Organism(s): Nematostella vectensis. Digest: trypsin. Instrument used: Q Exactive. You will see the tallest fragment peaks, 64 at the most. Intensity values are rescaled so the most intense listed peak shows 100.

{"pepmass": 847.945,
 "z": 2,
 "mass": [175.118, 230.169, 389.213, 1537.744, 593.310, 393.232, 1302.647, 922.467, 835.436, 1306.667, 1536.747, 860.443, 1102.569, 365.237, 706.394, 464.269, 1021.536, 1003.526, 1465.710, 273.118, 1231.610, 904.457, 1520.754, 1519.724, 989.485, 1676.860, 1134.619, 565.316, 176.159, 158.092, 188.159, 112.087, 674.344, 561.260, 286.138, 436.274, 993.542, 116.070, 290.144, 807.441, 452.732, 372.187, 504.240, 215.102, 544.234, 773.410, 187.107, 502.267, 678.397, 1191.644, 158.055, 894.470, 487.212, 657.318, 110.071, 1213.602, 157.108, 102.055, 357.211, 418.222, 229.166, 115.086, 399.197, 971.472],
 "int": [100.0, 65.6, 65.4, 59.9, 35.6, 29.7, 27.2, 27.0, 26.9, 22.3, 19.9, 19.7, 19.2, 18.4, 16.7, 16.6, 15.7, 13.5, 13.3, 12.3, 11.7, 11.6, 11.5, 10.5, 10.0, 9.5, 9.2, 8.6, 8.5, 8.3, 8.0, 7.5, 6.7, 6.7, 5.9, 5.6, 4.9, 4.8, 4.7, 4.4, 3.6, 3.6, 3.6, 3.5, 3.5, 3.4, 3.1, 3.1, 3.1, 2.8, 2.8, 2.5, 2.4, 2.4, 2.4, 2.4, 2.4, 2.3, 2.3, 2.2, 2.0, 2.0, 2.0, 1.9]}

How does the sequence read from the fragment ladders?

The neutral mass of the precursor (m/z 847.945, 2+) is 1693.875 Da.

y-ion series, C-terminus onward, starting at 19.018 (water plus a proton):
y1 175.118: +156.100 = R
y2 290.144: +115.026 = D
y3 389.213: +99.069 = V
y4 504.240: +115.027 = D
y5 561.260: +57.020 = G
y6 674.344: +113.084 = L/I
y7 773.410: +99.066 = V
y8 860.443: +87.033 = S
y9 989.485: +129.042 = E
y10 1102.569: +113.084 = L/I
y11 1231.610: +129.041 = E
y12 1302.647: +71.037 = A
The whole peptide (MH+) lies 392.24 above the last y ion, matching Y with the terminal +229.16

b ladder as read from the N-terminus, with a proton (1.007) as the base:
b1 393.232: +392.225 = Y with the terminal +229.16
b2 464.269: +71.037 = A
b3 593.310: +129.041 = E
b4 706.394: +113.084 = L/I
b5 835.436: +129.042 = E
b6 922.467: +87.031 = S
b7 1021.536: +99.069 = V
b8 1134.619: +113.083 = L/I
b9 1191.644: +57.025 = G
b10 1306.667: +115.023 = D
b12 1520.754: +214.087 = maybe D + V; order not shown
From: last b ion; to: whole peptide (MH+ - H2O); difference: 156.12 = R

Spectrum assigned to (tmt)-YAELESVLGDVDR (calc. 1693.873 Da). These steps cannot tell L from I.

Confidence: very high
Labelled peaks: 175.118 is y1 | 230.169 is intact tag | 389.213 is y3 | 593.310 is b3 | 393.232 is b1 | 1302.647 is y12 | 922.467 is b6 | 835.436 is b5 | 1306.667 is b10 | 860.443 is y8 | 1102.569 is y10 | 365.237 is a1 | 706.394 is b4 | 464.269 is b2 | 1021.536 is b7 | 1003.526 is b7-H2O | 273.118 is y2-NH3 | 1231.610 is y11 | 904.457 is b6-H2O | 1520.754 is b12 | 989.485 is y9 | 1134.619 is b8 | 565.316 is a3 | 158.092 is y1-NH3 | 112.087 is immonium R-NH3 | 674.344 is y6 | 561.260 is y5 | 286.138 is LGD internal | 436.274 is a2 | 993.542 is a7 | 290.144 is y2 | 807.441 is a5 | 372.187 is y3-NH3 | 504.240 is y4 | 215.102 is DV internal | 544.234 is y5-NH3 | 773.410 is y7 | 187.107 is SV internal | 678.397 is a4 | 1191.644 is b9 | 894.470 is a6 | 487.212 is y4-NH3 | 657.318 is y6-NH3 | 1213.602 is y11-H2O | 157.108 is y1-H2O | 102.055 is immonium E | 357.211 is SVLG internal | 971.472 is y9-H2O